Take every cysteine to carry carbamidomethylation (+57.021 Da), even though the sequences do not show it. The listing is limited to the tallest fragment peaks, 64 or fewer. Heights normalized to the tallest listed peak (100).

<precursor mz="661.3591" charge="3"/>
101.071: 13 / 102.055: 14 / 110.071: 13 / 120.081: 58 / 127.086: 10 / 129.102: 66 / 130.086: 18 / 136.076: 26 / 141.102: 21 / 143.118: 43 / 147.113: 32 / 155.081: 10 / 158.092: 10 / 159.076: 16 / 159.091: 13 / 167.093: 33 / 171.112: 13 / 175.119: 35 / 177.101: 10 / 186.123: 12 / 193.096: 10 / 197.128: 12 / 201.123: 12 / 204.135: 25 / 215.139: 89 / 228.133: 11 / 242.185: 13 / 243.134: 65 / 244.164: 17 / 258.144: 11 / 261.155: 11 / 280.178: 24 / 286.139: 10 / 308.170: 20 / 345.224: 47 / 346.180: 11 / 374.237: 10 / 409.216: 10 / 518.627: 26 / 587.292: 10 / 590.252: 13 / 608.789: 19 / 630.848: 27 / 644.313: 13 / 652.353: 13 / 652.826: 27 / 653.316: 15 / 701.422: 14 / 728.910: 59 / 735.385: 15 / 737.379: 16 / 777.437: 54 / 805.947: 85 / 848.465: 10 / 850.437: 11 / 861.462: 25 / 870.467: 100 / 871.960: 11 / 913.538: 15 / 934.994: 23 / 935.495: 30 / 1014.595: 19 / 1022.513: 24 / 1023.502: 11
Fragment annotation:
| m/z | ion |
|---|---|
| 175.119 | y1 +R |
| 345.224 | y3 +GL |
| 630.848 | y11^2+ |
| 728.910 | y13^2+ +PV |
| 777.437 | y14^2+ +P |
| 805.947 | y15^2+ +G |
| 870.467 | y16^2+ +E |
| 934.994 | y17^2+ +E |
| 243.134 | b2 +LE |
| 158.092 | y1-17 |
| 861.462 | y16-18^2+ |
| 215.139 | a2 |
| 286.139 | internal DGL |
| 102.055 | imm E |
| 935.495 | y17^2+ iso1 |
Peptide candidates:
1. LEEGPPVTTVLTREDGLR: 90%
Modified residues: none
Molecular formula: C85H144N24O30
Theoretical neutral mass: 1981.0480 Da
Error: +3.8 ppm
Share of listed intensity explained: 43%
Cleavages seen: 8 of 17

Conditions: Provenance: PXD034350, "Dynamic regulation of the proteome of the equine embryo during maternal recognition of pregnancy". Sample: Equus caballus. The sample: material: embryo (conceptus). Enzymatic digestion was performed using trypsin. Instrument used: Q Exactive HF. Fragmentation used: HCD.